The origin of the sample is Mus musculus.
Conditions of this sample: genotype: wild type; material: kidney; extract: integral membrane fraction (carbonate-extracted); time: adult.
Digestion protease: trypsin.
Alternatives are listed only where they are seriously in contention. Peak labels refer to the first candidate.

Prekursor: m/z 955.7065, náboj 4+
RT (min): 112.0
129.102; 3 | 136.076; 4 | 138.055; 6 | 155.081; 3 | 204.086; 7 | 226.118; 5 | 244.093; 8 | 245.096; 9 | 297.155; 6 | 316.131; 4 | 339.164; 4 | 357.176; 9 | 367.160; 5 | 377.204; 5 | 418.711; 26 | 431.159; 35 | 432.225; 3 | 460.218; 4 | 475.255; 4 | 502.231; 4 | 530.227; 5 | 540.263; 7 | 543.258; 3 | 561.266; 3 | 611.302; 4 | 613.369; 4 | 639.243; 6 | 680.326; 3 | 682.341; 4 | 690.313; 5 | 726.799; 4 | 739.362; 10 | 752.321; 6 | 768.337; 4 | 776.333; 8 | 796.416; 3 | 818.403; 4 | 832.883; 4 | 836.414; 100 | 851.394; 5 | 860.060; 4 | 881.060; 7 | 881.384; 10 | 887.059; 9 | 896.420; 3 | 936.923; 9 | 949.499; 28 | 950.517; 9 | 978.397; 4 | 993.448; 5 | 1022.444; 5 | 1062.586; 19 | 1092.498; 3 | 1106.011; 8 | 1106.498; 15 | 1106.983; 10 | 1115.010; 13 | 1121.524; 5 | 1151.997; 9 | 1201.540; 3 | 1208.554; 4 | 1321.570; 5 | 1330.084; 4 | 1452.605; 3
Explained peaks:
* 377.20 = y3
* 540.26 = y4
* 611.30 = y5
* 682.34 = y6
* 739.36 = y7
* 836.41 = y8
* 418.71 = y8 2+
* 949.50 = y9
* 475.26 = y9 2+
* 1062.59 = y10
* 796.42 = y15 2+
* 244.09 = b2
* 357.18 = b3
* 1115.01 = b20 2+
* 1330.08 = b24 2+
* 887.06 = b24 3+
* 129.10 = y1-H2O
* 297.16 = y5-H2O 2+
* 818.40 = y8-H2O
* 339.16 = b3-H2O
* 680.33 = b6-NH3
* 978.40 = b8-NH3
* 1106.01 = b20-H2O 2+
* 1106.50 = b20-NH3 2+
* 1321.57 = b24-NH3 2+
* 155.08 = int. PG
* 226.12 = int. GAP
* 245.10 = int. PM[Oxidation]
* 316.13 = int. APM[Oxidation]
* 431.16 = int. PM[Oxidation]AD
* 460.22 = int. PGAAY
* 530.23 = int. PM[Oxidation]ADV
* 561.27 = int. PGAAYT
* 639.24 = int. PKDC[Trioxidation]F
* 136.08 = immonium Y
Peptide matches:
1. QDLPKDC[Trioxidation]FIVYQGHHGDVGAPM[Oxidation]ADVILPGAAYTEK | speculative
2. QDLPKDC[Trioxidation]FIVYQGHHGDVGAP[Oxidation]MADVILPGAAYTEK | speculative
Measured neutral mass: 3818.797 Da